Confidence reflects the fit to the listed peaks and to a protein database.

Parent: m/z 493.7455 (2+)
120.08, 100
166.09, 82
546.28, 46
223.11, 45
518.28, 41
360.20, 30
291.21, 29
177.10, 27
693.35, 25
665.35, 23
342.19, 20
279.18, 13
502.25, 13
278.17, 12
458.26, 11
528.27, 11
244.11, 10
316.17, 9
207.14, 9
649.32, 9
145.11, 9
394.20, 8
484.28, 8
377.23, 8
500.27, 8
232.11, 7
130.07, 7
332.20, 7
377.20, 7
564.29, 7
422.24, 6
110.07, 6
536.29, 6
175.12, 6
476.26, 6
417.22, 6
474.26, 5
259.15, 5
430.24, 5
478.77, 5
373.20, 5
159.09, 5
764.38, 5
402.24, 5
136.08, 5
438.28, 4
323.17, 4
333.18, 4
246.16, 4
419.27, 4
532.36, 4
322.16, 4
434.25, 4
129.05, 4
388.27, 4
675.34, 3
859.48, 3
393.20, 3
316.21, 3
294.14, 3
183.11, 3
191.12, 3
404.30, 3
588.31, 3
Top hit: [iTRAQ4plex]-GGTWFAGF, near certain, 99%
Mods: an iTRAQ 4-plex tag on the N-terminus | Elemental formula: C46[13C]3H63N10[15N]O11 | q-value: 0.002 | Protein's organism: Mus musculus | Cleavage: one end was not made by the enzyme
Matched peaks: 166.09 -> y1 | 223.11 -> y2 | 294.14 -> y3 | 259.15 -> b2 | 360.20 -> b3 | 546.28 -> b4 | 693.35 -> b5 | 764.38 -> b6 | 342.19 -> b3-18 | 528.27 -> b4-18 | 675.34 -> b5-18 | 332.20 -> a3 | 518.28 -> a4 | 665.35 -> a5 | 120.08 -> imm(F) | 159.09 -> imm(W) | 145.11 -> cleaved tag

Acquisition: The sample analysed here came from Mus musculus. Cleaved with trypsin. The experiment used Q Exactive as its mass spectrometer.